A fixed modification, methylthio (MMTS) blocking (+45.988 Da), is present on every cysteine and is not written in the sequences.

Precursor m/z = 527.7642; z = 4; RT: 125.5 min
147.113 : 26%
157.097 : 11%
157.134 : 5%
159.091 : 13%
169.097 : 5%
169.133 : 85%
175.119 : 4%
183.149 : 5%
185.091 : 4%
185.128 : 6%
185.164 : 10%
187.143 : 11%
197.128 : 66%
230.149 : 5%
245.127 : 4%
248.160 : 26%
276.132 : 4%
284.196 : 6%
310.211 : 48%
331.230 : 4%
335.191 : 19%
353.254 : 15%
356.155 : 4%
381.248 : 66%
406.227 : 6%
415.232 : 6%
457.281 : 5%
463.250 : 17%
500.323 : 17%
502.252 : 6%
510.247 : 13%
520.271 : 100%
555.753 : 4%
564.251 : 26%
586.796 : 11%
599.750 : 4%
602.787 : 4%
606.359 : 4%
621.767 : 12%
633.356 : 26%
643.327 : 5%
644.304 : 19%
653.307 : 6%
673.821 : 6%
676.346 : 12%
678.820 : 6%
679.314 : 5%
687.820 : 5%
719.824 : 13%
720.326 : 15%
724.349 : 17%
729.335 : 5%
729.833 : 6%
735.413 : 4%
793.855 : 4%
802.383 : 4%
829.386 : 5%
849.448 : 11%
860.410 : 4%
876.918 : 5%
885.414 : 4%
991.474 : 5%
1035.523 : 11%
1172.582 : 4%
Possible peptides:
- AAPVLAFPVDGPNSTIGGASTK with a calcium ion in place of two protons (+37.947 Da) (unlocalised) (prob. 40%)
Neutral mass: 2107.028 Da
Annotated peaks:
* 147.11 = y1
* 248.16 = y2
* 335.19 = y3
* 406.23 = y4
* 463.25 = y5
* 520.27 = y6
* 633.36 = y7
* 621.77 = y13 2+
* 719.82 = y15 2+
* 885.41 = y18 2+
* 230.15 = y2-H2O
* 876.92 = y18-NH3 2+
* 284.20 = int VLA
* 310.21 = int PVL
* 356.16 = int GPNS
* 381.25 = int APVL
* 415.23 = int AFPV
* 720.33 = y15 2+ M+1

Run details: Sample origin: Saccharomyces cerevisiae. Digest: trypsin. Which instrument? Q Exactive.